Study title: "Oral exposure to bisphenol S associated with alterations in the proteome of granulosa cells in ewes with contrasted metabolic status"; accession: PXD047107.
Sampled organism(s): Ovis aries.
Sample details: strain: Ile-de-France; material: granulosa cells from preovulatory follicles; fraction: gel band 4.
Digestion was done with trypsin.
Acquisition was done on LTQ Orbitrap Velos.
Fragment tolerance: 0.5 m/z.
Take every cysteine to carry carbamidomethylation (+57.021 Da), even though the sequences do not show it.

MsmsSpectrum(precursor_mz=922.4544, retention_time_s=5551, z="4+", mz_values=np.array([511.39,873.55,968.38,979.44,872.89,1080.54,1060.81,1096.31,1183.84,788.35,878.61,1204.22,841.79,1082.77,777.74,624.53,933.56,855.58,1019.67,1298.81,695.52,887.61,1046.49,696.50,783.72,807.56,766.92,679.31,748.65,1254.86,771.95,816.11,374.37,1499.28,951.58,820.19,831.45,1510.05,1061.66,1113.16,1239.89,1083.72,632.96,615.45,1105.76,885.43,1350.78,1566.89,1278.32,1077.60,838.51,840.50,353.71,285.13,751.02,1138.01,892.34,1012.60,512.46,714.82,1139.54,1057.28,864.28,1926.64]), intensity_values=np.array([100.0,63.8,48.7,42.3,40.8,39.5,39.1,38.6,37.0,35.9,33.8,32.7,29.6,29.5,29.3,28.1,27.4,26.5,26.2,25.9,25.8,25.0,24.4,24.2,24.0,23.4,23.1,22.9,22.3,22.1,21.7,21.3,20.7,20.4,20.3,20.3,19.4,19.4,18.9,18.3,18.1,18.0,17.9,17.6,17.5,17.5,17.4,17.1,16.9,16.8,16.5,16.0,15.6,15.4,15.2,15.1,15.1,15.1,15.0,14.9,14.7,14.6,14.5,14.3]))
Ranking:
1) FQSSAVM(ox)ALQEASEAYLVGLFEDTNLCAIHAKR isolated at M+1, moderate, 65%
2) FQSSAVM(ox)ALQEASEAYLVGLFEDTN(deam)LCAIHAKR, very weak, 20%
Precursor neutral mass: 3685.788 Da (M+1 peak)
What each peak is, assuming the first: y3 (374.37) | y4 (511.39) | y4 M+1 (512.46) | y16+++ (615.45) | y5 (624.53) | y6 (695.52) | b14++ (748.65) | y13++ (788.35) | b8 (838.51) | y7 (855.58) | b9-H2O (933.56) | b9 (951.58) | y17++ (979.44) | y18++ (1060.81) | y9 (1082.77) | y9 M+1 (1083.72) | y19++ (1096.31) | y31+++ (1138.01) | y10 (1183.84) | y21++ (1204.22) | y22++ (1239.89) | y11 (1298.81) | b25-H2O++ (1350.78) | b15 (1566.89)